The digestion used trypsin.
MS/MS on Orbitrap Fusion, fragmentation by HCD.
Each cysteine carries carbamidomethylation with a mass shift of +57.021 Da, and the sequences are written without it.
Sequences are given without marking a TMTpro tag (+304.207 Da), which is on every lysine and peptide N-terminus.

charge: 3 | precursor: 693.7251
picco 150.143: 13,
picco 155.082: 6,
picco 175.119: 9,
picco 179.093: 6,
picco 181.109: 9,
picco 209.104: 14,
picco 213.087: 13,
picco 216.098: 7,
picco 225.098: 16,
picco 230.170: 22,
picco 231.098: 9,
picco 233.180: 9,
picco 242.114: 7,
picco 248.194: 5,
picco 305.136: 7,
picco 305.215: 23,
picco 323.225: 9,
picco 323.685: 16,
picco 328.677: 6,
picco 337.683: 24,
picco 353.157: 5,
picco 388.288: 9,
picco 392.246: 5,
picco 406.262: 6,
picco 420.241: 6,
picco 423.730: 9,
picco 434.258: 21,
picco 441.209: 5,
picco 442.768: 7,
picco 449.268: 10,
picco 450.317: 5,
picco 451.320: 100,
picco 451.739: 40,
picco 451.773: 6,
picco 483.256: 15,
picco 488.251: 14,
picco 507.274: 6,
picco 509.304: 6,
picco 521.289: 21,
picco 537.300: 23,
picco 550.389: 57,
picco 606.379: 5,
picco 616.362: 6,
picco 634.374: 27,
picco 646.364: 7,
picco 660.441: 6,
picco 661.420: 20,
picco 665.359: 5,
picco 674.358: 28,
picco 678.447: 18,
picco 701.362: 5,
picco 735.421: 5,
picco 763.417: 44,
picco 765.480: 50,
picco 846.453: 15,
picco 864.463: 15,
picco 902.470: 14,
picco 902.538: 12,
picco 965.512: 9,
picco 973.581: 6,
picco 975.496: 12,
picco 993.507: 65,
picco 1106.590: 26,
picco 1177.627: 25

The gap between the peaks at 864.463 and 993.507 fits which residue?
The spacing of 129.044 matches glutamate (E), whose residue mass is 129.043.

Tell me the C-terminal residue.
Lysine [K].

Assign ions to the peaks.
451.320 y1 +K
550.389 y2 +V
678.447 y3 +Q
765.480 y4 +S
902.538 y5 +H
451.773 y5 2+
973.581 y6 +A
434.258 b1 +E
521.289 b2 +S
634.374 b3 +L
763.417 b4 +E
864.463 b5 +T
993.507 b6 +E
1106.590 b7 +I
1177.627 b8 +A
701.362 b10 2+ +HS
660.441 y3-H2O
661.420 y3-NH3
442.768 y5-H2O 2+
616.362 b3-H2O
846.453 b5-H2O
975.496 b6-H2O
406.262 a1
606.379 a3
735.421 a4
965.512 a6
181.109 AH-CO internal
209.104 AH internal
213.087 ET-H2O internal
216.098 SQ internal
225.098 HS internal
231.098 ET internal
353.157 HSQ internal
305.215 whole tag

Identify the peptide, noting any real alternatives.
ESLETEIAHSQVK
Confidence in the match: 0.99

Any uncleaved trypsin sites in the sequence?
The peptide contains none.

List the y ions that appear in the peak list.
y1, y2, y3, y4, y5 and y6.

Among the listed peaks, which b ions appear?
b1, b2, b3, b4, b5, b6, b7, b8 and b10.

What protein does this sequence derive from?
Intraflagellar transport 74 homolog (Chlamydomonas) (Ift74, F7FIM8), residues 259 to 271.